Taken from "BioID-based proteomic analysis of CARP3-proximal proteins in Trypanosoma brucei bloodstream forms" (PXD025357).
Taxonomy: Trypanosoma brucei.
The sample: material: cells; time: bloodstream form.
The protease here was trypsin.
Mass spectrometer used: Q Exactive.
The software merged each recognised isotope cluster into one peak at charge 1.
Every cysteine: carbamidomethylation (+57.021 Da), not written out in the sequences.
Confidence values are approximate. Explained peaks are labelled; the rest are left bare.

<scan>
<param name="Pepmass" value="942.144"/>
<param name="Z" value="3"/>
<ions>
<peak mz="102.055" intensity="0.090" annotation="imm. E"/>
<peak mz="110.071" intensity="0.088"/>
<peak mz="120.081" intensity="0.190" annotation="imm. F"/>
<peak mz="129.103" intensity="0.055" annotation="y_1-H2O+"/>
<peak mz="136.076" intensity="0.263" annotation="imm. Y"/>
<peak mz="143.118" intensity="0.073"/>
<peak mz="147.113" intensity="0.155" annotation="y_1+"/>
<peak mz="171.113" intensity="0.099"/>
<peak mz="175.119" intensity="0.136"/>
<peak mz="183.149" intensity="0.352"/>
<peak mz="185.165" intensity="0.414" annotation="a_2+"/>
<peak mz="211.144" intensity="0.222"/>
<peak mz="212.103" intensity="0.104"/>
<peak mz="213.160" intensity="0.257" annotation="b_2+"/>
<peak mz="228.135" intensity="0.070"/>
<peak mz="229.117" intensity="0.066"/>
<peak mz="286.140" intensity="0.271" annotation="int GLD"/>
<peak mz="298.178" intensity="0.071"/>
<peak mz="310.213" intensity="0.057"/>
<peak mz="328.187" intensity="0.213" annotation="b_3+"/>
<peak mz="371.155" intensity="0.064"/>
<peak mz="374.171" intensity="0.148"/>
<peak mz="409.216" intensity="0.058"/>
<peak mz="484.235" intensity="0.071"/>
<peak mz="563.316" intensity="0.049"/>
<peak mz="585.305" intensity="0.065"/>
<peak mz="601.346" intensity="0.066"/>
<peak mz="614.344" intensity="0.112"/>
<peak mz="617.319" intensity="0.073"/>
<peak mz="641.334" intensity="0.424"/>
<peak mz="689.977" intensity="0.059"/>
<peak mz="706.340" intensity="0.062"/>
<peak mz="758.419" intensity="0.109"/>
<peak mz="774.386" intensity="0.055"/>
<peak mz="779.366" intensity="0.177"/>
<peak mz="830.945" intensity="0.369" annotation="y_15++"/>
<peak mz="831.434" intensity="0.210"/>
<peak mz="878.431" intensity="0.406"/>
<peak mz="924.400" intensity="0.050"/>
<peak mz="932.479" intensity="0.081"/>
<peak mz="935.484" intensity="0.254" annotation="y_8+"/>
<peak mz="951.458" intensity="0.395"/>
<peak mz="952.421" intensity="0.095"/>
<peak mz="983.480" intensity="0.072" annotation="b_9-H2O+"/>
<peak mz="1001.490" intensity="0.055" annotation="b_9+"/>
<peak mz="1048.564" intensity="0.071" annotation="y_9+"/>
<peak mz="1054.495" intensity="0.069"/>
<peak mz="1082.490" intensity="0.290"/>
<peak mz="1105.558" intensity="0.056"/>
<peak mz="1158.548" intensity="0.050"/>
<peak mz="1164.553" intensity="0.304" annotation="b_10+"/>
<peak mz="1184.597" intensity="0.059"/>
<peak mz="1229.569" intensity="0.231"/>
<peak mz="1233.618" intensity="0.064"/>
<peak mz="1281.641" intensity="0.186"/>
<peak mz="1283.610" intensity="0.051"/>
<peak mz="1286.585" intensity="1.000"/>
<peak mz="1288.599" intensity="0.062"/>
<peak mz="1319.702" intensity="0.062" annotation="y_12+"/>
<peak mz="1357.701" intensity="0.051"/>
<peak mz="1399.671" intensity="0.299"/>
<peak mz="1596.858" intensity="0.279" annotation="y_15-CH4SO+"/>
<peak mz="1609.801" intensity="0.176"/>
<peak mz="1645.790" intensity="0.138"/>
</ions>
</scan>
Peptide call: IVDMGLDKEYPPM(ox)TGLLNFVEEAVK
Certainty: fairly high, 90%
Lower-ranked matches: -
PTMs: oxidation on M13 | Elemental formula: C127H202N28O40S2 | Calculated monoisotopic mass: 2823.4075 Da | Matched intensity: 33% | Backbone bonds with an ion: 8 of 24 | From protein: Aspartate aminotransferase (Tb10.70.3710, Q38BN3) | Residues: 58-82